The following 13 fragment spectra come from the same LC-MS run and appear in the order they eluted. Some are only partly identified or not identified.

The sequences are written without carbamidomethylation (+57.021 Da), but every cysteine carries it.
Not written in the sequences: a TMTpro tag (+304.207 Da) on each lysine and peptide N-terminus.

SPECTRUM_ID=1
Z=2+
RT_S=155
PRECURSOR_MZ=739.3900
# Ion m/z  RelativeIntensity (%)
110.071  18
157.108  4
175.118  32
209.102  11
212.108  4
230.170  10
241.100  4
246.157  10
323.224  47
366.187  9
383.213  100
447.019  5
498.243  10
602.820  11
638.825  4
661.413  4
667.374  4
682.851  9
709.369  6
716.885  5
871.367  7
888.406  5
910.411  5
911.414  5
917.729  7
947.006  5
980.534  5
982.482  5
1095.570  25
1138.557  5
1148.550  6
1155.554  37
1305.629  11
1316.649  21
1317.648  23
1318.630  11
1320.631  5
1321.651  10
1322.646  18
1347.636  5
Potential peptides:
- LATASTMDHAR 0.99
Monoisotopic mass: 1476.7680 Da
Error: -1.7 ppm
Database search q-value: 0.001
Species: Homo sapiens
Fragment assignments: Imm-H at 110.071; y1-18 at 157.108; y1 at 175.118; internal HA at 209.102; y2 at 246.157; y3-17 at 366.187; y3 at 383.213; y4 at 498.243; b4 at 661.413; y8-17 at 871.367; y8 at 888.406; b7 at 980.534; b8 at 1095.570

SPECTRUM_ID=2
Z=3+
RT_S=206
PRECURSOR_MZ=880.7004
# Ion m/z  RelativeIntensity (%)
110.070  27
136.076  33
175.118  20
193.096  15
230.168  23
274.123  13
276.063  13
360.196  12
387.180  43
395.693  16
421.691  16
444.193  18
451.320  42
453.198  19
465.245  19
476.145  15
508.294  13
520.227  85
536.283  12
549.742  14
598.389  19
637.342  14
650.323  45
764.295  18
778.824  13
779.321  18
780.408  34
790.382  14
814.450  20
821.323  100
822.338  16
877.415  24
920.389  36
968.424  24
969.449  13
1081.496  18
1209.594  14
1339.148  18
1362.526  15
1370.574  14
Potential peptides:
- CANGTCLCEEGYVGEDCGQR picked at isotope +1 0.99
Monoisotopic mass: 2638.0841 Da
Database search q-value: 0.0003
Species: Homo sapiens
Fragment assignments: Imm-Y at 136.076; y1 at 175.118; internal CL at 274.123; internal DC at 276.063; y3 at 360.196; b1 at 465.245; internal CEEG at 476.145; a2 at 508.294; y4 at 520.227; b2 at 536.283; b3 at 650.323; y6 at 764.295; b5-18 at 790.382; y7 at 821.323; y8 at 920.389; b6 at 968.424; b7 at 1081.496; b9 at 1370.574

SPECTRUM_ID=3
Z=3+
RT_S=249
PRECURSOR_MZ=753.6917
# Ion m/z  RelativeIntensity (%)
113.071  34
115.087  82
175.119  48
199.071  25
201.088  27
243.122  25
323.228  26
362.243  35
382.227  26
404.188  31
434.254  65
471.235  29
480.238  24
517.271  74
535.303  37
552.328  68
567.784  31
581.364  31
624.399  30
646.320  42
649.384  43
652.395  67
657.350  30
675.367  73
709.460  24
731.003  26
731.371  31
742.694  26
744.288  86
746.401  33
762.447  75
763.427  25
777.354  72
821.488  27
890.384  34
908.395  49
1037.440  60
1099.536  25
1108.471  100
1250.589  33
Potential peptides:
- ETRASERAEM(+15.99)MELNDR picked at isotope +1 0.75
- ETRASERAEMM(+15.99)ELNDR picked at isotope +1 0.15
Too few site-determining ions to place the modification firmly.
Species: Homo sapiens
Fragment assignments for the first candidate: y1 at 175.119; y3 at 404.188; b1 at 434.254; y4 at 517.271; b2 at 535.303; y5 at 646.320; b4 at 762.447; y6 at 777.354

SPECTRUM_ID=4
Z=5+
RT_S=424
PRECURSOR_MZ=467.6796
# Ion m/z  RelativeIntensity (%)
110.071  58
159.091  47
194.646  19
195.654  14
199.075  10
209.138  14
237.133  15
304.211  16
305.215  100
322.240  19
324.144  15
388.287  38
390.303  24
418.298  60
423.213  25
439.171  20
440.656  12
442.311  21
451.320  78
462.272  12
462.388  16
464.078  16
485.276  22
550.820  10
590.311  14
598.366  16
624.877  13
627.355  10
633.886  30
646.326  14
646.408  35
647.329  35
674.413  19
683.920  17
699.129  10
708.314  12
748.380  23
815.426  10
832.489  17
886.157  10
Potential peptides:
- ILDWHVANT(-18.01)DKK 0.50
- ILDWHVANTD(-18.01)KK 0.40
Too few site-determining ions to place the modification firmly.
Species: Homo sapiens
Fragment assignments for the first candidate: Imm-H at 110.071; Imm-W at 159.091; internal HV-28 at 209.138; internal HV at 237.133; tag ion at 305.215; internal WH at 324.144; a1 at 390.303; b1 at 418.298; internal WHV at 423.213; internal DWH at 439.171; y2^2+ at 442.311; y1 at 451.320; precursor-18^5+ at 464.078; b5^2+ at 485.276; y5^2+ at 598.366; y6-18^2+ at 624.877; b8^2+ at 627.355; y6^2+ at 633.886; b3 at 646.408; y7-18^2+ at 674.413; b4 at 832.489

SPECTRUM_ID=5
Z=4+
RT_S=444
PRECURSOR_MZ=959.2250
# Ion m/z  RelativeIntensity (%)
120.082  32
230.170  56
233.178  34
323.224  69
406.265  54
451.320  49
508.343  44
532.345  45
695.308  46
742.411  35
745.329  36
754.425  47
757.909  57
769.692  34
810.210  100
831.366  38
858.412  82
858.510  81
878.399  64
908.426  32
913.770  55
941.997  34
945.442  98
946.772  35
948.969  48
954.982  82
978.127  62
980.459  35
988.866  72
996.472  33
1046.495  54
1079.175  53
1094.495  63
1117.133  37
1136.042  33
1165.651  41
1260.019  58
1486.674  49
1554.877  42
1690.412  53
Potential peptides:
- TPEELEDVSDLEEEHEVRSHTSIQ(+0.98)TEGK picked at isotope +1 0.50
- TPEELEDVSDLEEEHEVRSHTSIQTEGK picked at isotope +2 0.10
A deamidated peptide is hard to tell from a heavier isotope of the unmodified one.
Fragment assignments for the first candidate: b1 at 406.265; y1 at 451.320; y2 at 508.343

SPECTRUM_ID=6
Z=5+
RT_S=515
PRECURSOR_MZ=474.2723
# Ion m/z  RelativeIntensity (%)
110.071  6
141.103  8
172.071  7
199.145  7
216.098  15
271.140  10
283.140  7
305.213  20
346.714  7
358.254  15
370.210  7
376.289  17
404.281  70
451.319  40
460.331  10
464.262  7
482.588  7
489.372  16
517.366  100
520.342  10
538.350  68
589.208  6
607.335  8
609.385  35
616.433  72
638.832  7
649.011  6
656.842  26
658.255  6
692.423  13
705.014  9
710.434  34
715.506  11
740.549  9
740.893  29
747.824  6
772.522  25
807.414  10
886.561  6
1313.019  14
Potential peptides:
- VIVVGNPANTNCLTASK picked at isotope +1 0.99
Monoisotopic mass: 2365.3285 Da
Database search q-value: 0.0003
Species: Homo sapiens
Fragment assignments: internal GN at 172.071; internal VV at 199.145; internal NT at 216.098; internal VGN at 271.140; internal NPA at 283.140; tag ion at 305.213; y4-18^2+ at 346.714; internal VVGN at 370.210; a1 at 376.289; b1 at 404.281; y1 at 451.319; a2 at 489.372; b2 at 517.366; y2-18 at 520.342; y2 at 538.350; y3 at 609.385; b3 at 616.433; y9^2+ at 656.842; internal PANTNC at 658.255; y4-18 at 692.423; y4 at 710.434; b4 at 715.506; y11^2+ at 740.893; b5 at 772.522; b6 at 886.561

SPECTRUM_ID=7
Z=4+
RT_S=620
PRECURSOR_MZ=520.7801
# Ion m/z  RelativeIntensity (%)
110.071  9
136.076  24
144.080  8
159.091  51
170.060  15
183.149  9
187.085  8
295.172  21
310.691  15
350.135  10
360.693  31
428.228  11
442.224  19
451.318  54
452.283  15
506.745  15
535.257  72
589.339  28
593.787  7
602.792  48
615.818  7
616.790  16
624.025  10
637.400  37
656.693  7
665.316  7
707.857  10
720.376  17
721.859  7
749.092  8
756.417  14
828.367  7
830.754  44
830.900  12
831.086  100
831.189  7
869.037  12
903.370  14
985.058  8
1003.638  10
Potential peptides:
- FHMYEGYPLWK picked at isotope +1 0.99
Monoisotopic mass: 2078.0945 Da
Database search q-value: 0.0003
Species: Homo sapiens
Fragment assignments: Imm-H at 110.071; Imm-Y at 136.076; Imm-W at 159.091; b2^2+ at 295.172; y2-17^2+ at 310.691; internal YEG at 350.135; b3^2+ at 360.693; b4^2+ at 442.224; y1 at 451.318; b1 at 452.283; b5^2+ at 506.745; b6^2+ at 535.257; b2 at 589.339; b7^2+ at 616.790; y2 at 637.400; b8^2+ at 665.316; b3 at 720.376; b9^2+ at 721.859

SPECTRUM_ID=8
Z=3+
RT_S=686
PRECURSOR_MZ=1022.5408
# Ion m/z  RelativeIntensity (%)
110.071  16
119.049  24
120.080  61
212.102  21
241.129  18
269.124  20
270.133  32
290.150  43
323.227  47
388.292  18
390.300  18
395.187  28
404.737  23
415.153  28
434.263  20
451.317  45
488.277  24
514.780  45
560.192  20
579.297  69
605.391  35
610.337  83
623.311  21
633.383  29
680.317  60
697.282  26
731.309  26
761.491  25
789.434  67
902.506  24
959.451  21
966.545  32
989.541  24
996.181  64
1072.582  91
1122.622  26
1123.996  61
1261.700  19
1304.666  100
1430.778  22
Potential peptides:
- CNPIISGLYQGAGGPGPGGFGAQGPK 0.90
Monoisotopic mass: 3064.6050 Da
Error: -1.4 ppm
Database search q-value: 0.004
Species: Homo sapiens
Fragment assignments: Imm-F at 120.080; internal GGP at 212.102; internal GGPG at 269.124; y1 at 451.317; b2 at 579.297; y3 at 605.391; y10^2+ at 610.337; b4 at 789.434; b5 at 902.506; b6 at 989.541; y9 at 1122.622; y13 at 1430.778

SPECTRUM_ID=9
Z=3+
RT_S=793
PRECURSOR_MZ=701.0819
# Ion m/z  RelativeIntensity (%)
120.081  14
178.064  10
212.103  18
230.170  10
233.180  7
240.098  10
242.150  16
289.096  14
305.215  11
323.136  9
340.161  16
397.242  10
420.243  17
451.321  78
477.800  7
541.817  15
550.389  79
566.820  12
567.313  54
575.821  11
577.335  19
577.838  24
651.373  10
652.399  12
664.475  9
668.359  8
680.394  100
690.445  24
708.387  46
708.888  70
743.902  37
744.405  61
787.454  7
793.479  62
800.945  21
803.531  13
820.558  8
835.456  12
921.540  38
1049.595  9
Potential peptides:
- DFLLQQTMLRVK picked at isotope +1 0.50
- DFLLQQ(+0.98)TMLRVK 0.40
A deamidated peptide is hard to tell from a heavier isotope of the unmodified one.
Species: Homo sapiens
Fragment assignments for the first candidate: Imm-F at 120.081; internal LQ at 242.150; tag ion at 305.215; b1 at 420.243; y1 at 451.321; y2 at 550.389; b2 at 567.313; a3 at 652.399; b3 at 680.394; b4 at 793.479; b5 at 921.540; b6 at 1049.595

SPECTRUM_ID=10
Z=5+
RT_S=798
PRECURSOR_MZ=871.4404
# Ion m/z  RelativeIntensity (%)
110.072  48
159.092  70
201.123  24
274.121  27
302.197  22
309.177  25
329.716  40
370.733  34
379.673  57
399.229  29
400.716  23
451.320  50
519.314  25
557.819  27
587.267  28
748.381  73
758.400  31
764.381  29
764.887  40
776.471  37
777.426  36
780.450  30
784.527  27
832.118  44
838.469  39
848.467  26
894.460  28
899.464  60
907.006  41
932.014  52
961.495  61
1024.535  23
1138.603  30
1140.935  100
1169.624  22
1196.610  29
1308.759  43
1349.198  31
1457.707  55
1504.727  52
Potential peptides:
- YVEAAWYPWWEQ(+0.98)QGFFKPEYGRPNVSAANPR 0.25
- YVEAAWYPWWEQQ(+0.98)GFFKPEYGRPNVSAANPR 0.20
- YVEAAWYPWWEQQGFFKPEYGRPN(+0.98)VSAANPR 0.10
Fragment assignments for the first candidate: Imm-W at 159.092; y14^2+ at 764.381; y14^2+ isotope at 764.887; b5 at 838.469; b6 at 1024.535; y11 at 1138.603; y21^2+ at 1349.198

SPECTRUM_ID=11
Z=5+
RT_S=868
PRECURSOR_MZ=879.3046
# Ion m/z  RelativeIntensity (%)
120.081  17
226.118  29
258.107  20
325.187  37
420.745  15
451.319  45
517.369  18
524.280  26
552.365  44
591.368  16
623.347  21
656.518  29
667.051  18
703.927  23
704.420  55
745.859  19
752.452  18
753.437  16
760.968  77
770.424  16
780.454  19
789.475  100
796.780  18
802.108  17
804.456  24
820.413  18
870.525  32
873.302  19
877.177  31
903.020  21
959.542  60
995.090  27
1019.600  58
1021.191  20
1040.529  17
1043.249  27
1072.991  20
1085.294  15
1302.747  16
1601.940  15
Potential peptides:
- IKQDSNLIGPEGGVLSSTVVPQVQAVFPEGALTK picked at isotope +1 0.60
Fragment assignments: Imm-F at 120.081; internal PQ at 226.118; internal EGA at 258.107; internal VPQ at 325.187; y1 at 451.319; internal PQVQA at 524.280; y2 at 552.365; internal PQVQAV at 623.347; b7^2+ at 704.420; b8-17^2+ at 752.452; b8^2+ at 760.968; b9^2+ at 789.475; b13^2+ at 959.542; y7 at 1019.600

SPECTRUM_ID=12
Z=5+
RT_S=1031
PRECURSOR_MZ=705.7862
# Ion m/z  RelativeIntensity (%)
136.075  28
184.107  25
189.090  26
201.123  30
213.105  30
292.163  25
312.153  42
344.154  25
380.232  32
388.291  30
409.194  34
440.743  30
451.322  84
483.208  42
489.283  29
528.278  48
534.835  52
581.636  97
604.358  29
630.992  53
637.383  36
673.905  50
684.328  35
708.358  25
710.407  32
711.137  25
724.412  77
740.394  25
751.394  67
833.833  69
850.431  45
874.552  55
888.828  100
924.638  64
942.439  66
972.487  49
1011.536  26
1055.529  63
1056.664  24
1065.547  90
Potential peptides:
- FMCAQLPNPVLDSISIIDTPGILSGEK picked at isotope +1 0.60
Fragment assignments: y1 at 451.322; y3 at 637.383; y4 at 724.412; b5 at 942.439; b6 at 1055.529

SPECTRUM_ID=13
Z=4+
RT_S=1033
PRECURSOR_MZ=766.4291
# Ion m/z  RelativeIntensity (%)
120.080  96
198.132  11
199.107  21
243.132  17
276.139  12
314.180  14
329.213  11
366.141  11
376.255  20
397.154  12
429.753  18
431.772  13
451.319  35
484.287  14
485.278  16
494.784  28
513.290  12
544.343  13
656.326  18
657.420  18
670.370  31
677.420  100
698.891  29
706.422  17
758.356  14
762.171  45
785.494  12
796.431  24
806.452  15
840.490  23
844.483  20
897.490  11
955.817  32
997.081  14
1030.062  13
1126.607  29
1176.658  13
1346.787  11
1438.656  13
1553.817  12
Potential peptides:
- APALGGSFAGLEPMGLLWALEPEK 0.45
- APALGGSFAGLQPMGLLWALEPEK picked at isotope +1 0.45
Different peptides fit this precursor.
Fragment assignments for the first candidate: Imm-F at 120.080; internal LE at 243.132; b1 at 376.255; y1 at 451.319; b3 at 544.343; b4 at 657.420; y3 at 677.420; precursor-17^4+ at 762.171; y4 at 806.452; b7-18 at 840.490; y12^2+ at 844.483; y7 at 1176.658

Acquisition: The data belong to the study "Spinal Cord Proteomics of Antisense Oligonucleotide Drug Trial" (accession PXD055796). This sample is of Homo sapiens origin. Post-mortem spinal cord tissue from C9orf72 ALS patients treated with the antisense oligonucleotide BIIB078, untreated C9orf72 ALS cases and controls was profiled by global proteomics to assess target engagement and proteome changes. Samples were TMT-multiplexed in two batches, each fractionated offline by high-pH reversed-phase chromatography. Urea lysis, LysC/trypsin digestion, HLB desalting, TMT labelling with a pooled internal standard per batch, high-pH reversed-phase offline fractionation, nano C18 180-min gradient, data-dependent HCD MS/MS on Orbitrap Astral. Sample conditions: run type: fraction series; material: spinal cord tissue; extract: high-pH reversed-phase peptide fraction; fraction: 25. Proteins were cut into peptides with trypsin. Data were collected with HCD fragmentation on Orbitrap Astral.